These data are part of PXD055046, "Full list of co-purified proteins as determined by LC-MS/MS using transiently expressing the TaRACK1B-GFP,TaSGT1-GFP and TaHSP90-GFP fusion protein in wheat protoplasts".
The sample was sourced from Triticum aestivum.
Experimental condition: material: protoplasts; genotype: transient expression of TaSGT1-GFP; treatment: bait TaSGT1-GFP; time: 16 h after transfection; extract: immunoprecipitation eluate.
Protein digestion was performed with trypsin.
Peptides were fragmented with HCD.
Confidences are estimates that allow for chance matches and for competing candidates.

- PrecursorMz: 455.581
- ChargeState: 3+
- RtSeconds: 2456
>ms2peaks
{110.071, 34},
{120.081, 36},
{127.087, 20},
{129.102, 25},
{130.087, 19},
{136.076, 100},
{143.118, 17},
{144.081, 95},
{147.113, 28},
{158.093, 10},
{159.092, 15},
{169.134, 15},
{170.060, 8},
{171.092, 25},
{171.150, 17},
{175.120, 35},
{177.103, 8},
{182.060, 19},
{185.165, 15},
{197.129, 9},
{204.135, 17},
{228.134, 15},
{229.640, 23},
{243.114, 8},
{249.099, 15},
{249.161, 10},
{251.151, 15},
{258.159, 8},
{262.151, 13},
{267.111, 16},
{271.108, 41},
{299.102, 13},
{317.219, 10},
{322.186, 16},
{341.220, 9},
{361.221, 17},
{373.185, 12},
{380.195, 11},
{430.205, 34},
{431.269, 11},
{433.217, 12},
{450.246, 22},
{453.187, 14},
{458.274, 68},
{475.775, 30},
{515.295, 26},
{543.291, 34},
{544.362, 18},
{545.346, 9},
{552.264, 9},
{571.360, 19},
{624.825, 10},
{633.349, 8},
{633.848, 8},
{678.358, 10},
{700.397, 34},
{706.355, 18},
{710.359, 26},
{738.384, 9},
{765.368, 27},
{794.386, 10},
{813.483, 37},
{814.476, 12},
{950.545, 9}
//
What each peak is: y1 +R = 175.120 | y2 +S = 262.151 | y3 +V = 361.221 | y4 +P = 458.274 | y4²⁺ = 229.640 | y5 +L = 571.360 | y6 +E = 700.397 | y7 +L = 813.483 | y8 +H = 950.545 | y8²⁺ = 475.775 | b4 = 552.264 | b6 +LE = 794.386 | y1-NH3 = 158.093 | y10-NH3²⁺ = 624.825 | b9-H2O²⁺ = 543.291 | a2 = 258.159 | EHL internal = 380.195 | WEH internal = 453.187 | imm H = 110.071 | imm W = 159.092
Potential peptides:
- VWEHLELPVSR [99%]
Modifications: none
Chemical formula: C63H97N17O17
Intensity explained: 33%
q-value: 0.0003
Residues the ladder does not order: V1-E3